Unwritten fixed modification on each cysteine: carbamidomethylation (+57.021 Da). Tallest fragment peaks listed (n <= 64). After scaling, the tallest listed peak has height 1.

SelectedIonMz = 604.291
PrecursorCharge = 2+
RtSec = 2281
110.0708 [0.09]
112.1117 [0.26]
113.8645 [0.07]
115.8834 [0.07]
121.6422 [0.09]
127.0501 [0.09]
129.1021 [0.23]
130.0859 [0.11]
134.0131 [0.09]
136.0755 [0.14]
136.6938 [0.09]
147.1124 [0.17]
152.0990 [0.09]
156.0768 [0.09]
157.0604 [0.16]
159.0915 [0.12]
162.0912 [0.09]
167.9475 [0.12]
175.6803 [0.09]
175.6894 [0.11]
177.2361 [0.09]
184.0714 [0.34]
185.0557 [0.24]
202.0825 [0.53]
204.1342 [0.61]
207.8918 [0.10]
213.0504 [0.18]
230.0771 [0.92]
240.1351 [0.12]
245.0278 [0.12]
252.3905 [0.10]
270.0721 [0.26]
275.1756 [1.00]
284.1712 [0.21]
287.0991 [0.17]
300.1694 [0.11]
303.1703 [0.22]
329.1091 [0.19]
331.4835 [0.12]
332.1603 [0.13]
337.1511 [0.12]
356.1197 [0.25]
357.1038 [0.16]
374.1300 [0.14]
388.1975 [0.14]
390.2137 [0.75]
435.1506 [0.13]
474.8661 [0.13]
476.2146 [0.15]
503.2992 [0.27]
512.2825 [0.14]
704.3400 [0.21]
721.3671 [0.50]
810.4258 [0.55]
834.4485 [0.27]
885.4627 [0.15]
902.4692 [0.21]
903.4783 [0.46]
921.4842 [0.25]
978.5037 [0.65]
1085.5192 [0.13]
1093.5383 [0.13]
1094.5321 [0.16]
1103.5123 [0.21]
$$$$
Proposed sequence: NDGSLW[Dioxidation]IWGK
Match probability: 0.90
Competing matches: nothing close
Mods: dioxidation on W6
Molecular formula: C55H78N14O17
Species: Flavobacterium johnsoniae
Precursor neutral mass: 1206.567 Da
Peak identities: 230.08 -> b2 | 390.21 -> y3 | 978.50 -> y8 | 204.13 -> y2 | 202.08 -> a2 | 721.37 -> y5 | 903.48 -> y7-H2O | 503.30 -> y4 | 834.45 -> y6 | 270.07 -> b3-NH3 | 356.12 -> b4-H2O | 921.48 -> y7 | 129.10 -> y1-H2O | 704.34 -> y5-NH3 | 213.05 -> b2-NH3 | 287.10 -> b3 | 147.11 -> y1 | 357.10 -> b4-NH3 | 1094.53 -> y9 iso1 | 476.21 -> int(GSLW[Dioxidation]) | 374.13 -> b4 | 332.16 -> int(LW[Dioxidation]) | 1093.54 -> y9 | 159.09 -> Imm-W | 300.17 -> int(IW) | 130.09 -> y1-NH3

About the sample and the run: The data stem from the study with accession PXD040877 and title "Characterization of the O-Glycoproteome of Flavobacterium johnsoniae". Biological source: Flavobacterium johnsoniae UW101. Sample conditions: strain: UW101; extract: SDS-PAGE gel bands, trypsin digest. Enzyme: trypsin. Spectra were acquired on Orbitrap Fusion Lumos.